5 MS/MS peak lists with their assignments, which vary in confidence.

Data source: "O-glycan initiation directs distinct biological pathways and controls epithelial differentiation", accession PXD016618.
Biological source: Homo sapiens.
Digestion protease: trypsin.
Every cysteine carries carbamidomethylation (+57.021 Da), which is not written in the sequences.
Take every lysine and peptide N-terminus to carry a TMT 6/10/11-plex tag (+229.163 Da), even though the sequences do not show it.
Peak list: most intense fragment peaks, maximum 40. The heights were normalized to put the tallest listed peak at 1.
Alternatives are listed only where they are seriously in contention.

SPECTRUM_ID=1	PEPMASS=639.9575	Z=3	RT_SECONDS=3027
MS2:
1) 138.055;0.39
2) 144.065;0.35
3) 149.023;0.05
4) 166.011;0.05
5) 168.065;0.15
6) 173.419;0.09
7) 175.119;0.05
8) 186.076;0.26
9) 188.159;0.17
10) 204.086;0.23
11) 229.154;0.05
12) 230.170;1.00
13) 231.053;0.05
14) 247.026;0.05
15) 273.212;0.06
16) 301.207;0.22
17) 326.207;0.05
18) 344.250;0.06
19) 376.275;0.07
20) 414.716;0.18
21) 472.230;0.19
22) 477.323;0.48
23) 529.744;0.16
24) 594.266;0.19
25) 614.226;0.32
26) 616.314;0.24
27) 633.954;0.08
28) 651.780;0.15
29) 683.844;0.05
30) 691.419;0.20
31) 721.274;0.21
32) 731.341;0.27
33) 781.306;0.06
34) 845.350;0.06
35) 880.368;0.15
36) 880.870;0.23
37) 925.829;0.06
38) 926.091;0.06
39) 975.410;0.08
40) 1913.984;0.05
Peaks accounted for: y1 +K (376.275), y2 +T (477.323), y4 +VD (691.419), y5++ +D[+21.9819] (414.716), y6++ +D (472.230), y7++ +D (529.744), y8++ +E (594.266), y9++ +D (651.780), b1 +A (301.207), b4 +AED (616.314), b5 +D (731.341), b7 +ED (975.410), a1 (273.212), a2 (344.250), prec-H2O+++ (633.954), cleaved tag (230.170)
Potential peptides:
* AAEDDEDDDVDTK, carrying a sodium ion in place of a proton (+21.982 Da) at an undetermined site (prob. 90%)

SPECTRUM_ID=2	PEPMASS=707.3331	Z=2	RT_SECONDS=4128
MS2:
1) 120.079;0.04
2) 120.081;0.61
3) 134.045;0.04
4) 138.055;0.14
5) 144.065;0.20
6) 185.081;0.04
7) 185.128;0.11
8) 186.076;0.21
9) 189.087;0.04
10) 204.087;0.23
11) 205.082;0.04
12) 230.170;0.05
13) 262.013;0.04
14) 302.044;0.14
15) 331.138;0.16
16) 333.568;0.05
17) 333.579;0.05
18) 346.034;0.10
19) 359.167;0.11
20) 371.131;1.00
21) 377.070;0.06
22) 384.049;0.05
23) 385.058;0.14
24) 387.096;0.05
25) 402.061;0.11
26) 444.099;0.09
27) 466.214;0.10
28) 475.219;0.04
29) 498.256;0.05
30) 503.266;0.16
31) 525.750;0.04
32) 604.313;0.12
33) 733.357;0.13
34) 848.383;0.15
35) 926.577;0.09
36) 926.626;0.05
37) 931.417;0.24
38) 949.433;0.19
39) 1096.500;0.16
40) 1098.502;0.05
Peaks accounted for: y1 +D (134.045), y2 +A (205.082), b3 +SGE (503.266), b4 +T (604.313), b5 +E (733.357), b6 +D (848.383), b7 +T (949.433), b8 +F (1096.500), b7-H2O (931.417), immonium F (120.081), cleaved tag (230.170)
Potential peptides:
* SGETEDTFIAD (prob. 99%)

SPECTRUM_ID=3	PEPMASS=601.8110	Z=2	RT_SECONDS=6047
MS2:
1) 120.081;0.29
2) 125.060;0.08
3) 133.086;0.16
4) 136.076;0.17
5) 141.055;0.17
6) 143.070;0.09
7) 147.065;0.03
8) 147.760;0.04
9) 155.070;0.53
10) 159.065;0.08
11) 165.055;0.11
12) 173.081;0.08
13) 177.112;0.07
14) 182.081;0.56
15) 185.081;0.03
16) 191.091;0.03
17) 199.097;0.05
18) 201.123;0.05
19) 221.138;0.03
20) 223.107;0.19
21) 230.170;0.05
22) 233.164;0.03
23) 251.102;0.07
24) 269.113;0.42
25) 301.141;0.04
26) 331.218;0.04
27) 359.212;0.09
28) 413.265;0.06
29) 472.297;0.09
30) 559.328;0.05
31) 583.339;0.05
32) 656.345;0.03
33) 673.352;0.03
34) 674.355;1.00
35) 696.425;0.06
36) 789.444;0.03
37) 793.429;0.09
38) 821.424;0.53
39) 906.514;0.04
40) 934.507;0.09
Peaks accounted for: y1 +Y (182.081), y2 +S (269.113), b1 +E (359.212), b2 +L (472.297), b3 +S (559.328), b4 +D (674.355), b5 +F (821.424), b6 +I (934.507), y2-H2O (251.102), b4-H2O (656.345), a1 (331.218), a5 (793.429), a6 (906.514), internal LS (201.123), immonium F (120.081), immonium Y (136.076), cleaved tag (230.170)
Potential peptides:
* ELSDFISY (prob. 99%)

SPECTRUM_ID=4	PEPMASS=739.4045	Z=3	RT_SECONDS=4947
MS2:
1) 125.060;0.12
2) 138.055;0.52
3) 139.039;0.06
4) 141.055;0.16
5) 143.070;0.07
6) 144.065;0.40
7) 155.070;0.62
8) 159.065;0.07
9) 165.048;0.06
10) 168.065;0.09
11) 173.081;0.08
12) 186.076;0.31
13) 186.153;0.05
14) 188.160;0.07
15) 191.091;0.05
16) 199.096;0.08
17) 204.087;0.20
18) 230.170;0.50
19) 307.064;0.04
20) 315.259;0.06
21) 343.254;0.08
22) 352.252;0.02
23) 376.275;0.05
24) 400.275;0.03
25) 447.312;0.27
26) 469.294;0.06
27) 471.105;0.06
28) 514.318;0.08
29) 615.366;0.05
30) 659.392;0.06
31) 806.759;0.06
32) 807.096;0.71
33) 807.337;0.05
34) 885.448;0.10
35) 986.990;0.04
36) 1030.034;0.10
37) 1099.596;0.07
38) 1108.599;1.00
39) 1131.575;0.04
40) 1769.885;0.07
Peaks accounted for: y1 +K (376.275), y2 +A (447.312), b1 +L (343.254), b2 +G (400.275), b3 +N (514.318), b4 +T (615.366), b16 (1769.885), a1 (315.259), prec++ (1108.599), cleaved tag (230.170)
Potential peptides:
* LGNTISSLFGGGTTPDAK and a sodium ion in place of a proton (+21.982 Da), position not fixed by the fragments (prob. 40%)
* none of these (prob. 60%)

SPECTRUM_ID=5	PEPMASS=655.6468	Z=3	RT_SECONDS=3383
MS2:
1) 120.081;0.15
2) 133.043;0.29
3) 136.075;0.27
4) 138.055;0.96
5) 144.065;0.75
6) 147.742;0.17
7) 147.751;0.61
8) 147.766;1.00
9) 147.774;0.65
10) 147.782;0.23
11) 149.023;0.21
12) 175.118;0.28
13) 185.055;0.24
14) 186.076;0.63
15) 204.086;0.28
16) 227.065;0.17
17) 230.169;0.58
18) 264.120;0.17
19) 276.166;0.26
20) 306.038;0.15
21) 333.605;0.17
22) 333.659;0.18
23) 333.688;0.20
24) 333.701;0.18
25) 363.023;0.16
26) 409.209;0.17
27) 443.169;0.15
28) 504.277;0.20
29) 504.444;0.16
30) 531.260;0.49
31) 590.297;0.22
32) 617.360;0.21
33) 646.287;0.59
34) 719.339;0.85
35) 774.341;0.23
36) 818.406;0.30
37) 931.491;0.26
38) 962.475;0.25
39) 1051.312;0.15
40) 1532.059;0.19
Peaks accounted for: y1 +R (175.118), y2 +T (276.166), y4 +VE (504.277), y5 +L (617.360), y8 +DTE (962.475), b3 +DGE (531.260), b4 +D (646.287), b5 +Q (774.341), cleaved tag (230.169)
Potential peptides:
* DGEDQTQDTELVETR (prob. 99%)